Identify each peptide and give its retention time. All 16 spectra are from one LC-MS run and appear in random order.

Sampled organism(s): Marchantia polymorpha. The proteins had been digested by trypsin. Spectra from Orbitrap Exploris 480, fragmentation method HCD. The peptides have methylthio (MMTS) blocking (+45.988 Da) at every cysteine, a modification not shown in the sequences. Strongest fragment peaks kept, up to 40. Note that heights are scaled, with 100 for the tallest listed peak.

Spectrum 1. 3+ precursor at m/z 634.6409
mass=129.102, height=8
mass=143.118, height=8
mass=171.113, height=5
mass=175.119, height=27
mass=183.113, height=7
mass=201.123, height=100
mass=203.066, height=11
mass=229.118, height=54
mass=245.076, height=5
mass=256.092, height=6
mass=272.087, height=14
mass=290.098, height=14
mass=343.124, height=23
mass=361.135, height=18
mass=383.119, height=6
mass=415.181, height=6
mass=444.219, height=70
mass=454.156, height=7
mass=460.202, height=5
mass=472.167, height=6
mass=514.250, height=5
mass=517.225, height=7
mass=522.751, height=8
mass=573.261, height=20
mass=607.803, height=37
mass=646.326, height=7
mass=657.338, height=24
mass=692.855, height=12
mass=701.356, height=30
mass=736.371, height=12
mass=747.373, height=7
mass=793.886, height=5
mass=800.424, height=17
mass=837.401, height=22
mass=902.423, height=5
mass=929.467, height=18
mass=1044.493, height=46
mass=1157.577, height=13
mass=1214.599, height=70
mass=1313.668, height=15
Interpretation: VESDSAVGIDEVKEPGDR
ID confidence: near certain, 99%
Ion assignments: 201.123 -> a2, 444.219 -> y4, 1214.599 -> y11, 229.118 -> b2, 1044.493 -> y9, 607.803 -> y11^2, 701.356 -> y6, 175.119 -> y1, 657.338 -> y12^2, 837.401 -> y16^2, 573.261 -> y5, 929.467 -> y8, 361.135 -> int. SDSA, 800.424 -> y7, 1313.668 -> y12, 290.098 -> int. SDS, 272.087 -> int. SDS-H2O, 1157.577 -> y10, 736.371 -> y14^2, 692.855 -> y13^2, 203.066 -> int. SD, 522.751 -> y9^2, 143.118 -> int. AV-CO, 415.181 -> int. GIDE, 171.113 -> int. AV, 793.886 -> y15^2, 245.076 -> int. DE
RT (min): 53.3

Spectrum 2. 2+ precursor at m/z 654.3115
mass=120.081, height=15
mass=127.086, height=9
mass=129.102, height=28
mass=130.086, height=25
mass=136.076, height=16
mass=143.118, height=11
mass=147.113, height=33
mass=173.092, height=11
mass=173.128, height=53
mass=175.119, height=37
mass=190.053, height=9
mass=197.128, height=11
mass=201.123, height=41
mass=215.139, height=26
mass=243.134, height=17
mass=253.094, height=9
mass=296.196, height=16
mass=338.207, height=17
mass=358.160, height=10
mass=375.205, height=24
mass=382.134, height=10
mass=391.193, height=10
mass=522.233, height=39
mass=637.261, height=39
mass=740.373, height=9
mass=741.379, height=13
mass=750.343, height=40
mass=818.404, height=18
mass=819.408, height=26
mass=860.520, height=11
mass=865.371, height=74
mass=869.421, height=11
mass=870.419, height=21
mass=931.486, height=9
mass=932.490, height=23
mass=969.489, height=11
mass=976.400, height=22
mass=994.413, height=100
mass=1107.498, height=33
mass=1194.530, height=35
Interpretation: LSIEDIDMTDR
ID confidence: near certain, 99%
Ion assignments: 994.413 -> y8, 865.371 -> y7, 173.128 -> a2, 201.123 -> b2, 750.343 -> y6, 522.233 -> y4, 637.261 -> y5, 175.119 -> y1, 1194.530 -> y10, 1107.498 -> y9, 215.139 -> int. IE-CO, 976.400 -> y8-H2O, 243.134 -> int. IE, 296.196 -> b3-H2O, 391.193 -> y3, 358.160 -> int. IED
RT (min): 86.4

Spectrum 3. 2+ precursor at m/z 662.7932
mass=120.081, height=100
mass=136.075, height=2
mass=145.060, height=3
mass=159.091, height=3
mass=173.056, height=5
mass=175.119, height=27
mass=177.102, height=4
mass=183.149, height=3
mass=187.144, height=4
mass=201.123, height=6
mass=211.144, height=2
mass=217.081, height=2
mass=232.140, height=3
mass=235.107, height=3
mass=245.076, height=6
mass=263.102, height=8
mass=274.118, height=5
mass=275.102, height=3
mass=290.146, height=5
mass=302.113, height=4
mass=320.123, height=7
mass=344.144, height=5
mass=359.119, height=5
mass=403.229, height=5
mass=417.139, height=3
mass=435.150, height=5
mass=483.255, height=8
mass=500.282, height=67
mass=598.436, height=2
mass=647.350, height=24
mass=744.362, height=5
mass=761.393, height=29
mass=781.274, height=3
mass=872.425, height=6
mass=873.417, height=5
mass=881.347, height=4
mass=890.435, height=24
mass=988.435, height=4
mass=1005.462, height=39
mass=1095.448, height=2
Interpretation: DGFDENFPLDR
ID confidence: near certain, 99%
Ion assignments: 120.081 -> imm(F), 500.282 -> y4, 1005.462 -> y8, 761.393 -> y6, 175.119 -> y1, 647.350 -> y5, 890.435 -> y7, 263.102 -> int. FD, 483.255 -> y4-NH3, 320.123 -> b3, 872.425 -> y7-H2O, 245.076 -> int. DE, 290.146 -> y2, 173.056 -> b2, 435.150 -> b4, 873.417 -> y7-NH3, 744.362 -> y6-NH3, 403.229 -> y3, 359.119 -> int. DEN, 988.435 -> y8-NH3, 302.113 -> b3-H2O, 417.139 -> b4-H2O, 145.060 -> a2, 235.107 -> int. FD-CO, 183.149 -> int. PL-CO, 211.144 -> int. PL, 217.081 -> int. DE-CO
RT (min): 91.8

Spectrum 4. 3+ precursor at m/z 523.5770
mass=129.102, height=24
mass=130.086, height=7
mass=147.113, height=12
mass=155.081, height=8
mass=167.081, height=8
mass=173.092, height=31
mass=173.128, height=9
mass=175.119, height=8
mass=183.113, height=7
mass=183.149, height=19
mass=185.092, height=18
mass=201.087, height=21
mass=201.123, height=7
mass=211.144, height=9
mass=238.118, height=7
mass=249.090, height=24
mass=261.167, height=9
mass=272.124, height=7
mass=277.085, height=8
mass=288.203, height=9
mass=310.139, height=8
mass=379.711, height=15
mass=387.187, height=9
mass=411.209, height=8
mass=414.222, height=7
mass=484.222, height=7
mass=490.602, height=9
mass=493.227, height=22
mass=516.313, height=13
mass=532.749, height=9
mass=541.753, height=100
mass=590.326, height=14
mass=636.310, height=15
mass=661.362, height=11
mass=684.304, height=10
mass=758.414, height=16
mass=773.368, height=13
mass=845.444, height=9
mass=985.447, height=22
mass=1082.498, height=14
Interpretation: M[Oxidation]EPLPPDHSYNPR
ID confidence: near certain, 99%
Ion assignments: 541.753 -> y9^2, 249.090 -> a2, 985.447 -> y8, 493.227 -> y8^2, 183.149 -> int. PL-CO, 636.310 -> y5, 1082.498 -> y9, 773.368 -> y6, 211.144 -> int. PL, 387.187 -> y6^2, 532.749 -> y9-H2O^2, 175.119 -> y1, 310.139 -> b3-CH4SO, 277.085 -> b2, 484.222 -> y8-H2O^2
Looks chimeric with: LSSPATLNSR/2 at m/z 523.28, with 201.123 -> b2, 590.326 -> y5, 661.362 -> y6, 758.414 -> y7, 845.444 -> y8
RT (min): 41.2

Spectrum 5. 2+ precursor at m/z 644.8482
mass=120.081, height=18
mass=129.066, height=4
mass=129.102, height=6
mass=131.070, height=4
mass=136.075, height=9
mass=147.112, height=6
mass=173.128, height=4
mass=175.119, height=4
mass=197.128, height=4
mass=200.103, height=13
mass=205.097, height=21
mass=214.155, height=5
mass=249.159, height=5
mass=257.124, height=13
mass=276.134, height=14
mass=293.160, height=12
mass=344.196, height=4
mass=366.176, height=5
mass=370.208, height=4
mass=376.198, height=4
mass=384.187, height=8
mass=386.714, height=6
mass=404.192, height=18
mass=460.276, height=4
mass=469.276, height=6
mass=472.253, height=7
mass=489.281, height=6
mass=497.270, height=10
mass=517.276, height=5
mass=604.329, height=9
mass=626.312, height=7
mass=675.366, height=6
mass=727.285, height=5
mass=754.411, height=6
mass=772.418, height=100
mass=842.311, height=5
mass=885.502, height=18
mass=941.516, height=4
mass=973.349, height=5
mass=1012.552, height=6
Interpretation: FGAQLPAGSALEK
ID confidence: near certain, 99%
Ion assignments: 772.418 -> y8, 205.097 -> b2, 120.081 -> imm(F), 404.192 -> b4, 885.502 -> y9, 276.134 -> b3, 200.103 -> int. AQ, 257.124 -> int. GAQ, 497.270 -> int. PAGSAL, 604.329 -> y6, 384.187 -> int. PAGSA, 675.366 -> y7, 147.112 -> y1, 754.411 -> y8-H2O, 386.714 -> y8^2, 129.102 -> y1-H2O, 489.281 -> a5, 517.276 -> b5, 370.208 -> int. GAQL, 129.066 -> int. GA, 460.276 -> y4, 376.198 -> a4
RT (min): 67.3

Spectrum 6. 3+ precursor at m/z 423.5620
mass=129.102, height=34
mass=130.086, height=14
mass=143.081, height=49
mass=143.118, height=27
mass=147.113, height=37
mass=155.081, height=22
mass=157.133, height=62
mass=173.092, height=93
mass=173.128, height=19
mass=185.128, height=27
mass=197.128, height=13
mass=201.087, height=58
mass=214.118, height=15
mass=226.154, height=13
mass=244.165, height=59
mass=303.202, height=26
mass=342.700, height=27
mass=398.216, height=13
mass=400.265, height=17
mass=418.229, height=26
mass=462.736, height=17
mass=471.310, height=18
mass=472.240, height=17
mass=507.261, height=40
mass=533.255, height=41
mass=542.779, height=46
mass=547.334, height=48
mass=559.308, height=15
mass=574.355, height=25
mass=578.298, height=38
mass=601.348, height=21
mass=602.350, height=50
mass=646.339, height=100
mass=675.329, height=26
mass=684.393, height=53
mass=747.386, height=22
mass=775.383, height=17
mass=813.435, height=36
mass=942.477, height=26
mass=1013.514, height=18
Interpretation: LAAAEEHFRPK
ID confidence: near certain, 99%
Ion assignments: 173.092 -> int. AE-CO, 157.133 -> a2, 244.165 -> y2, 201.087 -> int. AE, 684.393 -> y5, 143.081 -> int. AA, 547.334 -> y4, 542.779 -> y9^2, 507.261 -> y8^2, 578.298 -> y10^2, 147.113 -> y1, 813.435 -> y6, 129.102 -> y1-H2O, 185.128 -> b2, 342.700 -> y5^2, 942.477 -> y7, 1013.514 -> y8, 400.265 -> y3, 462.736 -> y7-H2O^2, 214.118 -> int. AAA, 130.086 -> y1-NH3, 226.154 -> y2-H2O, 398.216 -> y6-H2O^2
RT (min): 29.6

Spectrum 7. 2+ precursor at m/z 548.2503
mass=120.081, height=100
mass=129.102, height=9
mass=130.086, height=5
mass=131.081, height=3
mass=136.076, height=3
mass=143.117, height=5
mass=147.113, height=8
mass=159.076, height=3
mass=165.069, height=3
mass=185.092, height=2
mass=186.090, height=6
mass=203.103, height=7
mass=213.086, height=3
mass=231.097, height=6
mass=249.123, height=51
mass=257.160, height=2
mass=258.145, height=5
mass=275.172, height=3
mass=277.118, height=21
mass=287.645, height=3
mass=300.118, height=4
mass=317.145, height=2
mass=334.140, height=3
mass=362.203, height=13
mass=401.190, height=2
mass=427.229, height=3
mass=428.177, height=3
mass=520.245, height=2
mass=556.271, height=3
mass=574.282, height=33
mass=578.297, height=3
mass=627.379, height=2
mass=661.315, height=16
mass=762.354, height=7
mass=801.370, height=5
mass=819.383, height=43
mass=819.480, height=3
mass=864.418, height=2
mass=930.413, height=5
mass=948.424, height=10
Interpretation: FEGTSPDSQK
ID confidence: near certain, 99%
Ion assignments: 120.081 -> imm(F), 249.123 -> a2, 819.383 -> y8, 574.282 -> y5, 277.118 -> b2, 661.315 -> y6, 362.203 -> y3, 948.424 -> y9, 129.102 -> y1-H2O, 147.113 -> y1, 801.370 -> y8-H2O, 930.413 -> y9-H2O, 130.086 -> y1-NH3, 258.145 -> y2-NH3, 300.118 -> int. SPD, 213.086 -> int. PD, 334.140 -> b3, 556.271 -> y5-H2O, 287.645 -> y5^2, 428.177 -> int. PDSQ, 131.081 -> int. GT-CO, 159.076 -> int. GT, 275.172 -> y2, 257.160 -> y2-H2O, 185.092 -> int. SP, 401.190 -> y8-H2O^2
RT (min): 23.9

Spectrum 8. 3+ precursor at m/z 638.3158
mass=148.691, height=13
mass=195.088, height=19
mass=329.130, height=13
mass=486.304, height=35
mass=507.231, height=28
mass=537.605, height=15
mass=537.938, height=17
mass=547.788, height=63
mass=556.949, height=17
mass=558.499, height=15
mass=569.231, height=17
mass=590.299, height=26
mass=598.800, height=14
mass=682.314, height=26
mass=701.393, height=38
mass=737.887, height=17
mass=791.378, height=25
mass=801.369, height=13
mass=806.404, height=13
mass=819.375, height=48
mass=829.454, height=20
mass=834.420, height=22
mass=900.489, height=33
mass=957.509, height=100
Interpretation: SGTGHELHHGAQSQPTLR
ID confidence: near certain, 99%
Ion assignments: 957.509 -> y9, 547.788 -> y10^2, 819.375 -> b8, 701.393 -> y6, 486.304 -> y4, 900.489 -> y8, 507.231 -> b10^2, 682.314 -> b7, 590.299 -> y16^3, 791.378 -> a8, 834.420 -> y15^2, 829.454 -> y7, 195.088 -> int. GH, 569.231 -> b6, 801.369 -> b8-H2O
RT (min): 21.5

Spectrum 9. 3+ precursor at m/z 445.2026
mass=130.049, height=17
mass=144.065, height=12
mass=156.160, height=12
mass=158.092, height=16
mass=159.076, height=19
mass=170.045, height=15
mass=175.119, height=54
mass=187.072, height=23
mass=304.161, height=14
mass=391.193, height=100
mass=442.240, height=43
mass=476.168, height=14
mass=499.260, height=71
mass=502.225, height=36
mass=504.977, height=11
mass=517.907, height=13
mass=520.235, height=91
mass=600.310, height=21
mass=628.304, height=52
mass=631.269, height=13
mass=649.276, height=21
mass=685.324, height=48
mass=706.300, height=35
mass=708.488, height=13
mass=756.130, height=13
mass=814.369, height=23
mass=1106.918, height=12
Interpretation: IRGDGEGEESER
ID confidence: near certain, 99%
Ion assignments: 391.193 -> y3, 520.235 -> y4, 499.260 -> b5, 175.119 -> y1, 628.304 -> b6, 685.324 -> b7, 442.240 -> b4, 502.225 -> y4-H2O, 706.300 -> y6, 814.369 -> b8, 187.072 -> int. GE, 649.276 -> y5, 600.310 -> a6, 159.076 -> int. GE-CO, 158.092 -> y1-NH3, 304.161 -> y2, 631.269 -> y5-H2O
RT (min): 15.6

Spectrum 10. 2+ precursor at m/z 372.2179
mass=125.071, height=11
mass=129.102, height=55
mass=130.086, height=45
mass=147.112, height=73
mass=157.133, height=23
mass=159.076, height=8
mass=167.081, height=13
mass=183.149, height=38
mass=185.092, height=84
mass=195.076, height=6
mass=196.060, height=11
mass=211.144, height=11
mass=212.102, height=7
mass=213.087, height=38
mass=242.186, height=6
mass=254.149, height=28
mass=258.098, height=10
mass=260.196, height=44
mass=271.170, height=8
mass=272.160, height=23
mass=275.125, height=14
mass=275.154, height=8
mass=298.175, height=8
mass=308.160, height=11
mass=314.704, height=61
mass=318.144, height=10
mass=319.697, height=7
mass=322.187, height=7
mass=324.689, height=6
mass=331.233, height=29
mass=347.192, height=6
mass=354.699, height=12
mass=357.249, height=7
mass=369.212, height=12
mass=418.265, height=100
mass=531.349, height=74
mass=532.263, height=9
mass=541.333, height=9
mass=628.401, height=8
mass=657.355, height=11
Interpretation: DPISALK
ID confidence: near certain, 99%
Ion assignments: 418.265 -> y4, 185.092 -> a2, 531.349 -> y5, 147.112 -> y1, 314.704 -> y6^2, 129.102 -> y1-H2O, 130.086 -> y1-NH3, 260.196 -> y2, 213.087 -> b2, 183.149 -> int. PI-CO, 331.233 -> y3, 254.149 -> int. ISA-H2O, 272.160 -> int. ISA, 369.212 -> int. PISA, 211.144 -> int. PI, 308.160 -> b3-H2O, 628.401 -> y6, 159.076 -> int. SA, 298.175 -> a3, 242.186 -> y2-H2O, 195.076 -> b2-H2O
RT (min): 52.0

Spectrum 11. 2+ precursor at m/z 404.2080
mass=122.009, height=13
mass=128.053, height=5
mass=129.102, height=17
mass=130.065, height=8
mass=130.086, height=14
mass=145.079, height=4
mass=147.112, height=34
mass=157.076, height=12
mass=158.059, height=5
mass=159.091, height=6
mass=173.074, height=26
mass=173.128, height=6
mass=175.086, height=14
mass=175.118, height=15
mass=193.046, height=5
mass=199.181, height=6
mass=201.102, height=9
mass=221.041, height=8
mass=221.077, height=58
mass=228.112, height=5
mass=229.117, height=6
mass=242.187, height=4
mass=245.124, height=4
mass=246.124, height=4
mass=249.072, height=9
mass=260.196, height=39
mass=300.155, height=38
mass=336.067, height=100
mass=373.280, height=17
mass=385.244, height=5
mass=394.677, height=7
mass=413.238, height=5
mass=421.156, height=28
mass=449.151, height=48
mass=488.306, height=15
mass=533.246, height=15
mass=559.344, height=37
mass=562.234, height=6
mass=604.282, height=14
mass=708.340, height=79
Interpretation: VCADLIK
ID confidence: near certain, 99%
Ion assignments: 336.067 -> int. CAD, 708.340 -> y6, 221.077 -> a2, 449.151 -> int. CADL, 260.196 -> y2, 300.155 -> int. ADL, 559.344 -> y5, 147.112 -> y1, 373.280 -> y3, 129.102 -> y1-H2O, 488.306 -> y4, 130.086 -> y1-NH3, 249.072 -> b2, 221.041 -> int. CA, 229.117 -> int. DL, 193.046 -> int. CA-CO, 413.238 -> int. ADLI, 242.187 -> y2-H2O
RT (min): 65.8

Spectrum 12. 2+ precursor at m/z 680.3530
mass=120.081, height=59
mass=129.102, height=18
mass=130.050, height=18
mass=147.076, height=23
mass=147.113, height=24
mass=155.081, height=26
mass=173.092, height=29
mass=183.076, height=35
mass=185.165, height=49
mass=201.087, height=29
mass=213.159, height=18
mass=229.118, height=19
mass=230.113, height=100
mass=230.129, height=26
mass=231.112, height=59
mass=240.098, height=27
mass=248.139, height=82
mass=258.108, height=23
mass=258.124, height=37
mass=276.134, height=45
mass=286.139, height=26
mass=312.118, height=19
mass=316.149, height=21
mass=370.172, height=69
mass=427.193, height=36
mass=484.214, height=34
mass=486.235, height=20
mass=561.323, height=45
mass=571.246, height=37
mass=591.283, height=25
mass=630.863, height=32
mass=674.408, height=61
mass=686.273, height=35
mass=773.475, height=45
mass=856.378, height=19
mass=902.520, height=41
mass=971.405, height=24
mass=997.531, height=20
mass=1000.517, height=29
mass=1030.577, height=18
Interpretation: EAEQEVLSDLVK
ID confidence: near certain, 99%
Ion assignments: 674.408 -> y6, 773.475 -> y7, 561.323 -> y5, 902.520 -> y8, 183.076 -> b2-H2O, 173.092 -> a2, 201.087 -> b2, 147.113 -> y1, 316.149 -> int. LSD, 312.118 -> b3-H2O, 129.102 -> y1-H2O, 1030.577 -> y9
RT (min): 85.4

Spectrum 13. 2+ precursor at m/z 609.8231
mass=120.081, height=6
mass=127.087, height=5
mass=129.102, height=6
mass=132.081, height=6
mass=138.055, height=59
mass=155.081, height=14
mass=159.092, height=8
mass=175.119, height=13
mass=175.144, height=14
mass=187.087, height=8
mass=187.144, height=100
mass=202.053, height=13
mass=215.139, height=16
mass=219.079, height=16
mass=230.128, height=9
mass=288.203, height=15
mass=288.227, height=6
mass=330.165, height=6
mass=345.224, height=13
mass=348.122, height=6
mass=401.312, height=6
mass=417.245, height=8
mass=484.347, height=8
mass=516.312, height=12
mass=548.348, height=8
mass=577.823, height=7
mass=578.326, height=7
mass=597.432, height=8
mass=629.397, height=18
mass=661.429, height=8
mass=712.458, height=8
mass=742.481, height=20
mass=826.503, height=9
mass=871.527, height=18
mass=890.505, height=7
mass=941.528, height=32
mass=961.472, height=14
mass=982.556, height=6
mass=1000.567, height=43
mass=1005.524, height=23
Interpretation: AM[Oxidation]EELLVELR
ID confidence: near certain, 99%
Ion assignments: 1000.567 -> y8, 742.481 -> y6, 629.397 -> y5, 871.527 -> y7, 219.079 -> b2, 288.203 -> y2, 155.081 -> b2-CH4SO, 175.119 -> y1, 516.312 -> y4, 417.245 -> y3, 578.326 -> p-CH4SO^2 iso1, 577.823 -> p-CH4SO^2, 348.122 -> b3, 982.556 -> y8-H2O
RT (min): 83.0

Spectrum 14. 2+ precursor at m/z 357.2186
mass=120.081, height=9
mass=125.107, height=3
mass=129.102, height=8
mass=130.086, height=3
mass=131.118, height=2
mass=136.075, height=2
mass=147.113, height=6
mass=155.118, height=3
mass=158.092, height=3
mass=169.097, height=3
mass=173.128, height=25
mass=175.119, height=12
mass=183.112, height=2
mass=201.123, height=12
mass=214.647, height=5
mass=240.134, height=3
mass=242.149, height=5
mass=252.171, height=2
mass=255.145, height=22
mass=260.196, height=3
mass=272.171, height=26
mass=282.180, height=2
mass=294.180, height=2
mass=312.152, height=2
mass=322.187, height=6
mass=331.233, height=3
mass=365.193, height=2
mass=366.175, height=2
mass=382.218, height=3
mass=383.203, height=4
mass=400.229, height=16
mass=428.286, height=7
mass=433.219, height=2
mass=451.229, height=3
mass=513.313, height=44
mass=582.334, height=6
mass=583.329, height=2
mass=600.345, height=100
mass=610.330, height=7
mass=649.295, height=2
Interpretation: LSGAIPR
ID confidence: very likely, 95%
Ion assignments: 600.345 -> y6, 513.313 -> y5, 272.171 -> y2, 173.128 -> a2, 255.145 -> y2-NH3, 175.119 -> y1, 201.123 -> b2, 582.334 -> y6-H2O, 242.149 -> int. GAI, 158.092 -> y1-NH3, 240.134 -> b3-H2O, 183.112 -> b2-H2O, 282.180 -> int. AIP
RT (min): 39.0

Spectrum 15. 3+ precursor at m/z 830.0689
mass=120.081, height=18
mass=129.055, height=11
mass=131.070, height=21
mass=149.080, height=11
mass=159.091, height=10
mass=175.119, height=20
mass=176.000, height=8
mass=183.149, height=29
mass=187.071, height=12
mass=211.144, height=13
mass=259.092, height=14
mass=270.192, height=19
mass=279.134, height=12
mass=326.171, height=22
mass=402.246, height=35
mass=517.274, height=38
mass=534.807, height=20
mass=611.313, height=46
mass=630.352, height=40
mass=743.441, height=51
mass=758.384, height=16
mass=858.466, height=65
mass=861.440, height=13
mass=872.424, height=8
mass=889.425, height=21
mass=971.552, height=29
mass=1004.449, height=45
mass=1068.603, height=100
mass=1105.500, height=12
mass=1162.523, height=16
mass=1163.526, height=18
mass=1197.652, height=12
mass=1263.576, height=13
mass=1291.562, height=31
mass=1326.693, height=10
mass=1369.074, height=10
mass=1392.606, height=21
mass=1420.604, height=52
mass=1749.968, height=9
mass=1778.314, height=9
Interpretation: RLPEDFMDTGEEPLDLLDVQR
ID confidence: near certain, 99%
Ion assignments: 1068.603 -> y9, 858.466 -> y7, 1420.604 -> b12, 743.441 -> y6, 611.313 -> b5, 1004.449 -> b8, 630.352 -> y5, 517.274 -> y4, 402.246 -> y3, 1291.562 -> b11, 971.552 -> y8, 183.149 -> int. LP-CO, 326.171 -> int. PLD, 889.425 -> b7, 1392.606 -> a12, 534.807 -> y9^2, 175.119 -> y1, 270.192 -> b2, 120.081 -> imm(F), 1163.526 -> b10 iso1, 1162.523 -> b10, 758.384 -> b6, 259.092 -> int. EE, 211.144 -> int. LP, 1197.652 -> y10, 1105.500 -> b9, 187.071 -> int. GE, 1326.693 -> y11
RT (min): 118.1

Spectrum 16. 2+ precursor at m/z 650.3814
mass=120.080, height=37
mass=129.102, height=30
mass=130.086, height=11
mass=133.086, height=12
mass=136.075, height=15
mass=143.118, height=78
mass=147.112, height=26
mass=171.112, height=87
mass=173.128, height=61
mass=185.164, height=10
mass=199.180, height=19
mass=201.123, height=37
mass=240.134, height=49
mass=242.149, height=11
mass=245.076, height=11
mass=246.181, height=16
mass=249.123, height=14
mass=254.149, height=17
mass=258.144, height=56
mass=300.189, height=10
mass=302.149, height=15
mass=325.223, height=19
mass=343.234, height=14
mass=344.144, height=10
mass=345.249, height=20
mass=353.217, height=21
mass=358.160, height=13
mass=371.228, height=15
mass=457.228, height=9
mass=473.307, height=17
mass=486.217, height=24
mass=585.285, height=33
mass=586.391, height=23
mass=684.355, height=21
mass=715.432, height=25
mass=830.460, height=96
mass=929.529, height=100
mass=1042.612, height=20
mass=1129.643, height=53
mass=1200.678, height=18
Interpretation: VASLVDELQVVK
ID confidence: near certain, 99%
Ion assignments: 929.529 -> y8, 830.460 -> y7, 171.112 -> b2, 143.118 -> a2, 173.128 -> int. SL-CO, 258.144 -> b3, 1129.643 -> y10, 240.134 -> b3-H2O, 201.123 -> int. SL, 129.102 -> y1-H2O, 147.112 -> y1, 715.432 -> y6, 486.217 -> int. DELQ, 586.391 -> y5, 353.217 -> b4-H2O, 1042.612 -> y9, 345.249 -> y3, 1200.678 -> y11, 473.307 -> y4, 246.181 -> y2, 371.228 -> b4, 343.234 -> a4, 358.160 -> int. DEL, 130.086 -> y1-NH3, 242.149 -> int. LQ, 245.076 -> int. DE, 300.189 -> int. SLV, 344.144 -> int. VDE, 457.228 -> int. LVDE
RT (min): 91.1